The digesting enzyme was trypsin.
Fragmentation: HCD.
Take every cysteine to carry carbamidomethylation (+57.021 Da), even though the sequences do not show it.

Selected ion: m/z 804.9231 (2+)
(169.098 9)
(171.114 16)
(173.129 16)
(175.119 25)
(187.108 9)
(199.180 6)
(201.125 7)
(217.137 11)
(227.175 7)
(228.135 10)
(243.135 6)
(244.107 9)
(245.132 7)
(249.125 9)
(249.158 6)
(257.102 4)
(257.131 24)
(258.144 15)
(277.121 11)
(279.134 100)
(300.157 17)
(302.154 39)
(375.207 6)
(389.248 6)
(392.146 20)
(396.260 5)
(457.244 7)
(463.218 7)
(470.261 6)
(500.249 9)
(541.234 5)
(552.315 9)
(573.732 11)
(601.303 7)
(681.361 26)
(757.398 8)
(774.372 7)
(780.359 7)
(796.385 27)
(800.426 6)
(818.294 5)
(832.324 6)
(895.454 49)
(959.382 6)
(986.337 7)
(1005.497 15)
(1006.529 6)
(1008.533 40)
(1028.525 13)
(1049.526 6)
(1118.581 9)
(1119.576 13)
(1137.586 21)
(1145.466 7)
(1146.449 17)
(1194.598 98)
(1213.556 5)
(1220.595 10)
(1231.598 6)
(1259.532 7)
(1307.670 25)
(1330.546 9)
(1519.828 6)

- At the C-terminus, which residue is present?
  Residue: arginine (R).

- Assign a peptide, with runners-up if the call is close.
  GLMLGEIVDEYTIR (0.99)

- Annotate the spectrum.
  y1 175.119
y3 389.248
y4 552.315
y5 681.361
y6 796.385
y7 895.454
y8 1008.533
y9 1137.586
y10 1194.598
y11 1307.670
b2 171.114
b3 302.154
b6 601.303
b11 1220.595
y9-H2O 1119.576
int LM-CO 217.137
int EI 243.135
int LM 245.132
int LGE 300.157